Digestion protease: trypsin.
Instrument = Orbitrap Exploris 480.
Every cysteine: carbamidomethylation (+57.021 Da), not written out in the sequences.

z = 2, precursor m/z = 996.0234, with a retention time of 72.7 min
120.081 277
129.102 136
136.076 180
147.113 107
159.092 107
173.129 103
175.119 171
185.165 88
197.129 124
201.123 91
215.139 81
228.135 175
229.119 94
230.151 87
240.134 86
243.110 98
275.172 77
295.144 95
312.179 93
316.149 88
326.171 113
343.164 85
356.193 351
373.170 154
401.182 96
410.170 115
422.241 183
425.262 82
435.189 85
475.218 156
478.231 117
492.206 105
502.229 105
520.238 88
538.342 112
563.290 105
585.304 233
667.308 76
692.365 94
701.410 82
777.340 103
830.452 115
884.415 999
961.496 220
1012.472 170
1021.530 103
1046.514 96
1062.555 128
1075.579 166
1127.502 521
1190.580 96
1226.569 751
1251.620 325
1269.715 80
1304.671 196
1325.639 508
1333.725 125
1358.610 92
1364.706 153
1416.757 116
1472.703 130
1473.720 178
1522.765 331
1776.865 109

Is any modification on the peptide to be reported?
Modifications to report: none.

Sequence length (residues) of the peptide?
Number of residues: 18.

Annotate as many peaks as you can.
y1 +K at 147.113, y4 +EMA at 478.231, y6 +TI at 692.365, y9 +TLD at 1021.530, y11 +TE at 1251.620, y12 +L at 1364.706, y14 +GT at 1522.765, b2 +LN at 228.135, b3 +Q at 356.193, y1-H2O at 129.102, y2-NH3 at 201.123

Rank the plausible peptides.
  LNQIGTLTETLDTIEMAK	99%
Probable co-eluting peptide: GSLDFFVVDQPSDYFGAK (2+, m/z 996.48): y3 at 275.172, b4 at 373.170, y4 at 422.241, b5 at 520.238, y5 at 585.304, b6 at 667.308, y8 at 884.415, y9 at 1012.472, y10 at 1127.502, y11 at 1226.569, y12 at 1325.639, y13 at 1472.703